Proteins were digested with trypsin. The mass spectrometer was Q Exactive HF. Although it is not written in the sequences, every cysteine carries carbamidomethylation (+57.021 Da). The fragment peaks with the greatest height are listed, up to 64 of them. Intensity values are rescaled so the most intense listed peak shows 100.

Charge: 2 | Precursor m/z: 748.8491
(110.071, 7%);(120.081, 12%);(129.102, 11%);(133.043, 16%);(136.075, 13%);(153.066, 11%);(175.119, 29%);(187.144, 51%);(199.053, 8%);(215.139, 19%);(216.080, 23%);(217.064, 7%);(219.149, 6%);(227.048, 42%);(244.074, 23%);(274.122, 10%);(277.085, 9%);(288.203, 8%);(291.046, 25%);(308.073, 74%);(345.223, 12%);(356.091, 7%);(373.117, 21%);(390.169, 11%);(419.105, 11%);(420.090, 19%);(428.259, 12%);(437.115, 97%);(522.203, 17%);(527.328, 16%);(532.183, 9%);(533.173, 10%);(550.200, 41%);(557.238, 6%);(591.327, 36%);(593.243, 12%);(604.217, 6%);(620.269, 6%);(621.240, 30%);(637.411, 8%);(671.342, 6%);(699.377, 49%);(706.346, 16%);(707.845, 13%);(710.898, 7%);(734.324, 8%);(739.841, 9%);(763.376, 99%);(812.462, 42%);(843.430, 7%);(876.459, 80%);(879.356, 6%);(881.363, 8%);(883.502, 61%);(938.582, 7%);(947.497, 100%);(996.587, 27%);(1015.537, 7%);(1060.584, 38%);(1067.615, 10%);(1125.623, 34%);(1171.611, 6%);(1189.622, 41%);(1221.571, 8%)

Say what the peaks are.
175.12 [y1], 288.20 [y2], 345.22 [y3], 591.33 [y5], 763.38 [y7], 876.46 [y8], 947.50 [y9], 1060.58 [y10], 1189.62 [y11], 308.07 [b2], 437.12 [b3], 550.20 [b4], 621.24 [b5], 734.32 [b6], 428.26 [y4-CH4SO], 527.33 [y5-CH4SO], 699.38 [y7-CH4SO], 812.46 [y8-CH4SO], 883.50 [y9-CH4SO], 996.59 [y10-CH4SO], 1125.62 [y11-CH4SO], 1171.61 [y11-H2O], 244.07 [b2-CH4SO], 373.12 [b3-CH4SO], 419.11 [b3-H2O], 532.18 [b4-H2O], 557.24 [b5-CH4SO], 133.04 [a1], 522.20 [a4], 593.24 [a5], 739.84 [p-H2O²⁺], 277.09 [internal M[Oxidation]E], 390.17 [internal M[Oxidation]EL]

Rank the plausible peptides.
1. CM[Oxidation]ELALGDVM[Oxidation]GIR (confident)

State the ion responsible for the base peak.
Ion y9 is the peak at m/z 947.497: the last 9 residues (ALGDVMGIR), charge 1+.